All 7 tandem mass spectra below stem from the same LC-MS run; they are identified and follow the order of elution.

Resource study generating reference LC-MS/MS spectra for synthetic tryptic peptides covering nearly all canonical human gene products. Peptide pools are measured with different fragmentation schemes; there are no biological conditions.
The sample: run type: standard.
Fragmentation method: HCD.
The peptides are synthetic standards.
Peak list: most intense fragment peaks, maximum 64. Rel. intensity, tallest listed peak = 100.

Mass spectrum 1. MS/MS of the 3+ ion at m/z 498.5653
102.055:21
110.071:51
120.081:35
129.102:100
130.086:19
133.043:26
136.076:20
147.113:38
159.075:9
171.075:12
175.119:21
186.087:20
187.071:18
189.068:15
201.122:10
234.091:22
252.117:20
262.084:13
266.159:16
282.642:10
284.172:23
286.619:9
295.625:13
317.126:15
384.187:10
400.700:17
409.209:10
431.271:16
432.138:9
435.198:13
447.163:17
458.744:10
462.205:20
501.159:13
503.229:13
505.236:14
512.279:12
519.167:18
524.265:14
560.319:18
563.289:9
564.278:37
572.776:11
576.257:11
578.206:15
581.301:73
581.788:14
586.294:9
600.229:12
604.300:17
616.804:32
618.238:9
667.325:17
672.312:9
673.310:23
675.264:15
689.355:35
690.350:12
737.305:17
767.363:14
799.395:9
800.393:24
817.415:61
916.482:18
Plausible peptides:
- C(cam)TANMVQEEQRK (0.99)
Assignments: 129.10 [y1-H2O] | 817.42 [y6] | 147.11 [y1] | 689.36 [y5] | 616.80 [y10++] | 133.04 [a1] | 800.39 [y6-NH3] | 234.09 [a2] | 102.06 [immonium E] | 130.09 [y1-NH3] | 916.48 [y7] | 560.32 [y4] | 667.33 [y11++] | 400.70 [y6-NH3++] | 447.16 [b4] | 431.27 [y3] | 578.21 [b5] | 317.13 [internal ANM] | 524.27 [y8++] | 262.08 [b2] | 572.78 [y9-NH3++] | 409.21 [y6++] | 458.74 [y7++] | 799.40 [y6-H2O]

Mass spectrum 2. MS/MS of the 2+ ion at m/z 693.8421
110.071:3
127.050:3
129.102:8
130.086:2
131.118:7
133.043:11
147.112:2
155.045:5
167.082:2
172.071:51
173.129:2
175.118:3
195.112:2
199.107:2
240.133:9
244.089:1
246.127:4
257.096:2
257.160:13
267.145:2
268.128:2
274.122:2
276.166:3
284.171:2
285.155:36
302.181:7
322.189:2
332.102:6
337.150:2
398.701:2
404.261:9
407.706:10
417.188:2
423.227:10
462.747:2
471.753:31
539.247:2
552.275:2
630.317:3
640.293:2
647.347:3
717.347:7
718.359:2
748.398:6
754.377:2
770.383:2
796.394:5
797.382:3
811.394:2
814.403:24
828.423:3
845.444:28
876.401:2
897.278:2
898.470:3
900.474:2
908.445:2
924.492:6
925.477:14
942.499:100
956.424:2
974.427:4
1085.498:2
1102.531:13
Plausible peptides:
- GNLC(cam)PPTNETRK (0.99)
Assignments: 942.50 [y8] | 172.07 [b2] | 285.16 [b3] | 471.75 [y8++] | 845.44 [y7] | 925.48 [y8-NH3] | 257.16 [a3] | 1102.53 [y9] | 133.04 [immonium C(cam)] | 423.23 [y7++] | 404.26 [y3] | 129.10 [y1-H2O] | 748.40 [y6] | 924.49 [y8-H2O] | 155.05 [b2-NH3] | 246.13 [internal LC(cam)-CO] | 630.32 [y5-NH3] | 647.35 [y5] | 828.42 [y7-NH3] | 268.13 [b3-NH3] | 199.11 [internal PT] | 274.12 [internal LC(cam)] | 462.75 [y8-H2O++] | 1085.50 [y9-NH3] | 147.11 [y1] | 539.25 [internal PPTNE] | 267.15 [b3-H2O] | 640.29 [internal PPTNET] | 195.11 [internal PP] | 130.09 [y1-NH3]

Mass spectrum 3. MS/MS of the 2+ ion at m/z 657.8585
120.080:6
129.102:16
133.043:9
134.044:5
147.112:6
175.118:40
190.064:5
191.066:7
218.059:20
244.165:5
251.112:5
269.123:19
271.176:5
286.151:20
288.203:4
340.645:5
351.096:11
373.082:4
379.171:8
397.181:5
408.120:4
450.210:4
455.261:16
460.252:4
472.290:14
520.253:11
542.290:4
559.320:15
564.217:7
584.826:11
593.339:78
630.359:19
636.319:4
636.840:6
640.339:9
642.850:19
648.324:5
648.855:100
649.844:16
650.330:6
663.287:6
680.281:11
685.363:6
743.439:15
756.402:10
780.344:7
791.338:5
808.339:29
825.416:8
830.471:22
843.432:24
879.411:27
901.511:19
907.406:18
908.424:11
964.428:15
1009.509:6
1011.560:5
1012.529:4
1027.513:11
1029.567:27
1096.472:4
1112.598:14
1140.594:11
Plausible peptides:
- ERQASLASPSLR (0.99)
Assignments: 648.86 [precursor-H2O++] | 593.34 [y11++] | 175.12 [y1] | 1029.57 [y10] | 843.43 [b8] | 830.47 [y8] | 286.15 [b2] | 269.12 [b2-NH3] | 901.51 [y9] | 630.36 [y6] | 455.26 [y4-NH3] | 743.44 [y7] | 559.32 [y5] | 1112.60 [a11] | 472.29 [y4] | 1140.59 [b11] | 1027.51 [b10] | 584.83 [y11-NH3++] | 756.40 [b7] | 825.42 [b8-H2O] | 685.36 [b6] | 1009.51 [b10-H2O] | 271.18 [y2-NH3] | 1011.56 [y10-H2O] | 397.18 [b3-NH3] | 1012.53 [y10-NH3] | 288.20 [y2] | 542.29 [y5-NH3]

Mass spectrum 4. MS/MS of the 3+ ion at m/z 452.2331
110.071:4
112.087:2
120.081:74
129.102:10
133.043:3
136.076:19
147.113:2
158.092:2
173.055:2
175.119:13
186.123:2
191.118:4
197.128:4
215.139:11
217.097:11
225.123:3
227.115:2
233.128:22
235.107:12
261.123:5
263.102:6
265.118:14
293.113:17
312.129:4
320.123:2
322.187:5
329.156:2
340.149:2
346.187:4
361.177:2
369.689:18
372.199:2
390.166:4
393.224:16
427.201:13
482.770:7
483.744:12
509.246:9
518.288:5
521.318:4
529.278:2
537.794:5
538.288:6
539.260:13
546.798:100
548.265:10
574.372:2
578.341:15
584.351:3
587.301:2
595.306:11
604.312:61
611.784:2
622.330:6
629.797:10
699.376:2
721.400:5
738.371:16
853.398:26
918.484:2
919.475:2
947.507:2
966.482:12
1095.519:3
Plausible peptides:
- FDGASRVLYGNR (0.99)
Assignments: 546.80 [y10++] | 120.08 [immonium F] | 604.31 [y11++] | 136.08 [immonium Y] | 175.12 [y1] | 235.11 [a2] | 595.31 [y11-H2O++] | 509.25 [y4] | 482.77 [y8++] | 622.33 [y5] | 538.29 [y10-NH3++] | 263.10 [b2] | 721.40 [y6] | 518.29 [y9++] | 537.79 [y10-H2O++] | 346.19 [y3] | 158.09 [y1-NH3] | 947.51 [y8-NH3] | 112.09 [immonium R-NH3] | 173.06 [internal DG] | 372.20 [internal GASR] | 329.16 [y3-NH3] | 320.12 [b3]

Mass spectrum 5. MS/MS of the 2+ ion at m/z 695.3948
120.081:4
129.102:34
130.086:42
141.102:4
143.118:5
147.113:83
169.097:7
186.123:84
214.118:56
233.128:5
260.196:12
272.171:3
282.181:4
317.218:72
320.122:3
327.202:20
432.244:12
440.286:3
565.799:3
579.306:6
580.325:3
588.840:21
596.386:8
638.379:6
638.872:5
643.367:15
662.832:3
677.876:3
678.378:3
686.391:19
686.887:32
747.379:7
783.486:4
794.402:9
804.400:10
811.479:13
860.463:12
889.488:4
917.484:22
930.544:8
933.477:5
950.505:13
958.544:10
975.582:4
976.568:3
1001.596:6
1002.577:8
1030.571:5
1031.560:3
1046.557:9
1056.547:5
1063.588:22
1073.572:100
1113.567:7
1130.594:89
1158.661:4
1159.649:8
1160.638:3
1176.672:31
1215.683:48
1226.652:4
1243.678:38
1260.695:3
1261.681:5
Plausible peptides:
- NVIIRSQFDGIK (0.99)
Assignments: 1073.57 [b9] | 1130.59 [b10] | 186.12 [a2] | 147.11 [y1] | 317.22 [y3] | 214.12 [b2] | 1215.68 [a11] | 130.09 [y1-NH3] | 1243.68 [b11] | 129.10 [y1-H2O] | 686.89 [precursor-NH3++] | 1176.67 [y10] | 1063.59 [y9] | 588.84 [y10++] | 327.20 [b3] | 686.39 [precursor-H2O++] | 811.48 [b7] | 950.51 [y8] | 260.20 [y2] | 432.24 [y4] | 958.54 [b8] | 794.40 [y7] | 1046.56 [y9-NH3] | 930.54 [a8] | 1159.65 [y10-NH3] | 596.39 [b5] | 1113.57 [b10-NH3] | 638.38 [y11++] | 1056.55 [b9-NH3] | 933.48 [y8-NH3] | 120.08 [immonium F] | 783.49 [a7] | 1158.66 [y10-H2O] | 1226.65 [b11-NH3] | 440.29 [b4] | 565.80 [b10++] | 580.33 [y10-NH3++] | 320.12 [internal FDG]

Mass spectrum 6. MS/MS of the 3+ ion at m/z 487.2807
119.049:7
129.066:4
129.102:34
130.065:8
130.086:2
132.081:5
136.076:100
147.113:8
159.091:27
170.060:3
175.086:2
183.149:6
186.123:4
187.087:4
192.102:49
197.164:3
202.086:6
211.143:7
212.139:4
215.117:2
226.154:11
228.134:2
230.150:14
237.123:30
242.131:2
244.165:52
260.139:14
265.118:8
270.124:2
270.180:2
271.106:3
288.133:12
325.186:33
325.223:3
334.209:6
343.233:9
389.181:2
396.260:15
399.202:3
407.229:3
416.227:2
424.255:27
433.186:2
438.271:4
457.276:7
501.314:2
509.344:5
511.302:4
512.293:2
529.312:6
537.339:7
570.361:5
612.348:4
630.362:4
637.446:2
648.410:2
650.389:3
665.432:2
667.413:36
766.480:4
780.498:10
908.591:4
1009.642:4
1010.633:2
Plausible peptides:
- YTWTKLPLNVPK (0.99)
Assignments: 136.08 [immonium Y] | 244.17 [y2] | 667.41 [y6] | 129.10 [y1-H2O] | 325.19 [internal PLN] | 237.12 [a2] | 424.26 [internal PLNV] | 159.09 [immonium W] | 230.15 [internal TK] | 260.14 [internal TW-CO] | 288.13 [internal TW] | 226.15 [y2-H2O] | 780.50 [y7] | 343.23 [y3] | 147.11 [y1] | 265.12 [b2] | 211.14 [internal LP] | 457.28 [y4] | 334.21 [y6++] | 183.15 [internal LP-CO] | 529.31 [internal WTKL] | 570.36 [y5] | 908.59 [y8] | 1009.64 [y9] | 438.27 [internal LPLN] | 212.14 [internal TK-H2O] | 325.22 [y3-H2O] | 650.39 [y6-NH3] | 130.09 [y1-NH3] | 416.23 [internal WTK] | 228.13 [internal LN] | 433.19 [b3-H2O] | 270.12 [internal TW-H2O] | 389.18 [internal TWT]

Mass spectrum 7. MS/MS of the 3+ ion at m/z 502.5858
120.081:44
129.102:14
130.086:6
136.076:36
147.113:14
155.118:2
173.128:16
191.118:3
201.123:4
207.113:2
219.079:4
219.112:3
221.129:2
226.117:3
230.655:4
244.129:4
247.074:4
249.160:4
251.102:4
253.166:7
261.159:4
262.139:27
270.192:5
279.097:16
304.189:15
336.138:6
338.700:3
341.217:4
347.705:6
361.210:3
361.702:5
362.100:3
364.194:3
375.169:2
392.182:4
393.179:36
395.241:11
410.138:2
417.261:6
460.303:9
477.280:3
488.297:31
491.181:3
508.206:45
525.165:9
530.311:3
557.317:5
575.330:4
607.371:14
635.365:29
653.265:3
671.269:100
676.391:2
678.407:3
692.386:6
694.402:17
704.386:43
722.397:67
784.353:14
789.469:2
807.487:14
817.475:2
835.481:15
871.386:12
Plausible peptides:
- LRFAFSIYDMDK (0.99)
Assignments: 671.27 [y5] | 722.40 [b6] | 508.21 [y4] | 120.08 [immonium F] | 704.39 [b6-H2O] | 393.18 [y3] | 136.08 [immonium Y] | 488.30 [b4] | 635.37 [b5] | 262.14 [y2] | 694.40 [a6] | 173.13 [internal SI-CO] | 279.10 [internal YD] | 835.48 [b7] | 807.49 [a7] | 607.37 [a5] | 147.11 [y1] | 784.35 [y6] | 129.10 [y1-H2O] | 871.39 [y7] | 460.30 [a4] | 525.17 [internal YDMD] | 253.17 [b2-NH3] | 336.14 [y5++] | 130.09 [y1-NH3] | 417.26 [b3] | 270.19 [b2] | 361.70 [b6++] | 201.12 [internal SI] | 247.07 [internal DM] | 251.10 [internal YD-CO] | 244.13 [y2-H2O] | 392.18 [internal IYD] | 219.08 [internal DM-CO] | 191.12 [internal FA-CO] | 219.11 [internal FA] | 362.10 [internal DMD] | 653.27 [y5-H2O] | 491.18 [y4-NH3] | 817.48 [b7-H2O] | 410.14 [internal YDM] | 375.17 [y3-H2O]